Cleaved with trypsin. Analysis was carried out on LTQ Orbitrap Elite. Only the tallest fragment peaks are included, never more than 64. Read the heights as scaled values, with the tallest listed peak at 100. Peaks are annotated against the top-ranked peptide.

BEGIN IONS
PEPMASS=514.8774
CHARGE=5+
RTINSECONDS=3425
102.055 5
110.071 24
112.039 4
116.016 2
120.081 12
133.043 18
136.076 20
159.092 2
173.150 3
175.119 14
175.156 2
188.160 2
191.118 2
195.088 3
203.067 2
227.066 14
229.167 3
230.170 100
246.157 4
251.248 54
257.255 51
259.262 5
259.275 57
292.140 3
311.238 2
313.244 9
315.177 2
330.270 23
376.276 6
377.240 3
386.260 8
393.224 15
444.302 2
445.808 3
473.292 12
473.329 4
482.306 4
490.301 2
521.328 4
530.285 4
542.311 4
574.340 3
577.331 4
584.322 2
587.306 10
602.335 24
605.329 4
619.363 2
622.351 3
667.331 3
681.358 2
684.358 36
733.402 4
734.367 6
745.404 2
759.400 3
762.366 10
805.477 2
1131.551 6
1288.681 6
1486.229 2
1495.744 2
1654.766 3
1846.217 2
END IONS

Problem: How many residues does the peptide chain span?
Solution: 15 amino acid residues.

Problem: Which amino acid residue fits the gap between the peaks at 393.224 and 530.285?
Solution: The match is histidine (H): gap 137.061, residue mass 137.059.

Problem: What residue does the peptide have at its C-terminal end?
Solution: Arginine (R)

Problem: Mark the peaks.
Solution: y1 175.119; y2 246.157; y3 393.224; y4 530.285; y5 587.306; y6 684.358; y9 1288.681; b3 602.335; b4 762.366; y6-NH3 667.331; b2-H2O 227.066; b3-H2O 584.322; a1 102.055; a3 574.340; a4 734.367; internal PGH 292.140; internal K(+229.16)C(+57.02)S 605.329; internal K(+229.16)C(+57.02)Y 681.358; imm H 110.071; imm F 120.081; imm C(cam) 133.043; imm Y 136.076; intact tag 230.170

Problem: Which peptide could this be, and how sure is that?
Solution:
1) (+42.01)-SDK(+229.16)C(+57.02)YK(+229.16)C(+57.02)SK(+229.16)PGHFAR - 99%

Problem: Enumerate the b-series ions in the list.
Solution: b3 and b4.

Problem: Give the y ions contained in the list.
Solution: y1, y2, y3, y4, y5, y6 and y9.

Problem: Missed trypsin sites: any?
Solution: 2, after K3 and K6.